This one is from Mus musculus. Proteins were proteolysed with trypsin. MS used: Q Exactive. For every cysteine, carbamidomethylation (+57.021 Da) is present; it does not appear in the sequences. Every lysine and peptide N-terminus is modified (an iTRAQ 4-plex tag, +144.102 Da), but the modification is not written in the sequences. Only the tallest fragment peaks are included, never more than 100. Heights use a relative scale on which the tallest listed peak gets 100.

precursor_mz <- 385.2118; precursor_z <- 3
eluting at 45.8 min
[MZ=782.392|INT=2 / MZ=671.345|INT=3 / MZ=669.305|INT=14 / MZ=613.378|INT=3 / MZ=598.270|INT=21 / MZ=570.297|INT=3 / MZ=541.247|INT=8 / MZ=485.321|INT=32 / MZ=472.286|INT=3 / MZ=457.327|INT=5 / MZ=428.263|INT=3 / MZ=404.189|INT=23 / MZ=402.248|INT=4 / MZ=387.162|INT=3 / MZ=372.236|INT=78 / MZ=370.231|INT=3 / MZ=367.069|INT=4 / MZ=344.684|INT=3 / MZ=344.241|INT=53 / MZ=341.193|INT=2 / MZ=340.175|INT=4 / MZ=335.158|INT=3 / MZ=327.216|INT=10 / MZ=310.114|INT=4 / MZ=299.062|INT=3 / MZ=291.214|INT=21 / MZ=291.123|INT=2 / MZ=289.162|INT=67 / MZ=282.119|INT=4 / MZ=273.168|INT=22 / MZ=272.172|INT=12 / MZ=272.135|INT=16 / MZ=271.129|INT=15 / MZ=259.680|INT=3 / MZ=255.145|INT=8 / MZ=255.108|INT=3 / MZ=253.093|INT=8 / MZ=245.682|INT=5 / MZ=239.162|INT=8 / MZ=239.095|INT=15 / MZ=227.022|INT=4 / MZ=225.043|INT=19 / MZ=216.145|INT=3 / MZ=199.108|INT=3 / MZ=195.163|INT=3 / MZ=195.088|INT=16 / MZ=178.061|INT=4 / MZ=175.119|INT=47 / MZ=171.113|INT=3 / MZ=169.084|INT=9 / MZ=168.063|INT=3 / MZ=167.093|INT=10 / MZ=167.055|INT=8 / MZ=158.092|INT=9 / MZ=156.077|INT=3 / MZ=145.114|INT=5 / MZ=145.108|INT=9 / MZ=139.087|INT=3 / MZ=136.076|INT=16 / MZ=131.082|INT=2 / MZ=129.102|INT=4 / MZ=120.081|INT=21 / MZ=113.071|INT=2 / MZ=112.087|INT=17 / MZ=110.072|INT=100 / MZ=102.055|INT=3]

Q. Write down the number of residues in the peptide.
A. 10 amino acid residues.

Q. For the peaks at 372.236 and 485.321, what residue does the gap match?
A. Delta = 113.085; match: leucine or isoleucine (L/I) (residue mass 113.084).

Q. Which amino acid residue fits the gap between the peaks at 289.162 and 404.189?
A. Between the peaks lies a gap of 115.027, matching aspartate (D), for which the residue mass is 115.027.

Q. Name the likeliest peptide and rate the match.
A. AGVLAGHDNR
How sure: firm

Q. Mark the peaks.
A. immonium H (110.072), b3 (372.236), y2 (289.162), a3 (344.241), y1 (175.119), b4 (485.321), y3 (404.189), b2 (273.168), y5 (598.270), immonium R-NH3 (112.087), internal GH (195.088), y2-NH3 (272.135), y4^2 (271.129), y6 (669.305), internal GH-CO (167.093), intact tag (145.108), y1-NH3 (158.092), internal HD (253.093), y4 (541.247), a4 (457.327), internal GHD (310.114), y6^2 (335.158), y3-NH3 (387.162), b6 (613.378), b1 (216.145), y7 (782.392), y5-NH3^2 (291.123)

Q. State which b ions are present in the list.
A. b1, b2, b3, b4 and b6.